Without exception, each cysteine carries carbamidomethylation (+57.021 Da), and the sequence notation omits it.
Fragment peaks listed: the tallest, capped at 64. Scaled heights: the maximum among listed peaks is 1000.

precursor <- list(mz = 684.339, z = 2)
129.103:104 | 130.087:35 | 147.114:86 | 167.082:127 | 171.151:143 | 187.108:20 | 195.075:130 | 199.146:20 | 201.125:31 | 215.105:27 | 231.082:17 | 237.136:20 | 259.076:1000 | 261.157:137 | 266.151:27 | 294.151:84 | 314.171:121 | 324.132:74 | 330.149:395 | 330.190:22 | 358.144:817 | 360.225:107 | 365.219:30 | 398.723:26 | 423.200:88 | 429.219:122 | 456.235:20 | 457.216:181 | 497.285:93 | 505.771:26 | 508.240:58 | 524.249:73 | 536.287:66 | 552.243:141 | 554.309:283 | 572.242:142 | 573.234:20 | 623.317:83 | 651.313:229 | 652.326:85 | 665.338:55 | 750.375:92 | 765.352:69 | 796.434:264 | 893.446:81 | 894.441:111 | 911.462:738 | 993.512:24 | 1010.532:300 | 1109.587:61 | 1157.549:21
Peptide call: (-17.03)-QM(+15.99)VVDIEGHVNK (99%)
Formula: C58H94N16O20S | Intensity explained: 83% | Bonds covered: 9 of 11 | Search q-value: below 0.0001 | Precursor neutral mass: 1366.663 Da
Identified fragments: [(259.076, "b2"), (358.144, "b3"), (911.462, "y8"), (330.149, "a3"), (1010.532, "y9"), (554.309, "y5"), (796.434, "y7"), (457.216, "b4"), (171.151, "int. VV-CO"), (572.242, "b5"), (261.157, "y2"), (429.219, "a4"), (314.171, "int. VVD"), (894.441, "y8-NH3"), (360.225, "y3"), (129.103, "y1-H2O"), (497.285, "y4"), (750.375, "b7-CH4SO"), (423.200, "int. EGHV"), (147.114, "y1"), (893.446, "y8-H2O"), (324.132, "int. EGH"), (1109.587, "y10"), (508.240, "b5-CH4SO"), (665.338, "y6-H2O"), (130.087, "y1-NH3"), (215.105, "int. VD"), (398.723, "y7++"), (505.771, "y9++"), (993.512, "y9-NH3"), (456.235, "y8++"), (199.146, "int. VV"), (237.136, "int. HV"), (187.108, "int. VD-CO"), (231.082, "a2")]

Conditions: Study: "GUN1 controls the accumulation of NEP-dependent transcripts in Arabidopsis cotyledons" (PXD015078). The sample analysed here came from Arabidopsis thaliana. Experimental condition: strain: Col-0; genotype: wild type; material: seedlings (cotyledons); treatment: lincomycin; time: 6 days after sowing; extract: soluble protein fraction. Proteins were subjected to digestion with trypsin. MS used: Q Exactive.